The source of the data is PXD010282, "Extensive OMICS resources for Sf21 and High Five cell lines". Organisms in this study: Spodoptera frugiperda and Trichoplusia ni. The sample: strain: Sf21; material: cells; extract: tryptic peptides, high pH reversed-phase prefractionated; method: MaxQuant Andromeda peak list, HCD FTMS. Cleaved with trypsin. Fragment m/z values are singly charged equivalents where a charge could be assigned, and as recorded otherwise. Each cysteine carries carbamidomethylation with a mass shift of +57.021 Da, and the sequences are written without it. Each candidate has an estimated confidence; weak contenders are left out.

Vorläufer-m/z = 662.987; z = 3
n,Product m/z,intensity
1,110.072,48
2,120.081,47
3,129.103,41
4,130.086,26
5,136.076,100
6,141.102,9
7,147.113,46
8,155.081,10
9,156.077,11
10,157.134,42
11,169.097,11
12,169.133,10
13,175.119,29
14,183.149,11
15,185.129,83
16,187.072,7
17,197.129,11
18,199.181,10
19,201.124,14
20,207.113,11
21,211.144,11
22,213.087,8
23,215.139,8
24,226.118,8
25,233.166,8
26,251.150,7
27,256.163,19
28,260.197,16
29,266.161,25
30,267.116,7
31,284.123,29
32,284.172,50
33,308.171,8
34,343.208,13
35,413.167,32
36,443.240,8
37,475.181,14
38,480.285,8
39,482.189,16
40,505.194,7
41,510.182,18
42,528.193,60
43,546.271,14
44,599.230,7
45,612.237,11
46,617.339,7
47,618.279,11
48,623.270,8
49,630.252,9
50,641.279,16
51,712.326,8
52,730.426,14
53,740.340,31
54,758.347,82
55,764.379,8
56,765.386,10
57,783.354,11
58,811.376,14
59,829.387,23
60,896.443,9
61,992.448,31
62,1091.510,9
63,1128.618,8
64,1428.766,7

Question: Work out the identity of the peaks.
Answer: 110.07 is imm. H, 120.08 is imm. F, 129.10 is y1-H2O, 130.09 is y1-NH3, 136.08 is imm. Y, 141.10 is internal AP-CO, 147.11 is y1, 155.08 is internal PG, 157.13 is a2, 169.10 is internal AP, 185.13 is b2, 187.07 is internal GE, 213.09 is internal PD, 226.12 is internal APG, 256.16 is b3, 266.16 is y2-H2O, 284.12 is internal PGE, 284.17 is y2, 413.17 is internal PGEE, 475.18 is internal PDFN[Deamidated], 528.19 is internal PGEED, 546.27 is y4, 641.28 is internal PGEEDI, 740.34 is y6-H2O, 758.35 is y6, 783.35 is b8, 811.38 is y7-H2O, 829.39 is y7, 896.44 is b9, 992.45 is y8, 1091.51 is y9

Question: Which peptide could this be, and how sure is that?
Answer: IAAPGEEDIVYAPDFN[Deamidated]HK - confident

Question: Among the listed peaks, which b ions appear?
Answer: b2, b3, b8 and b9.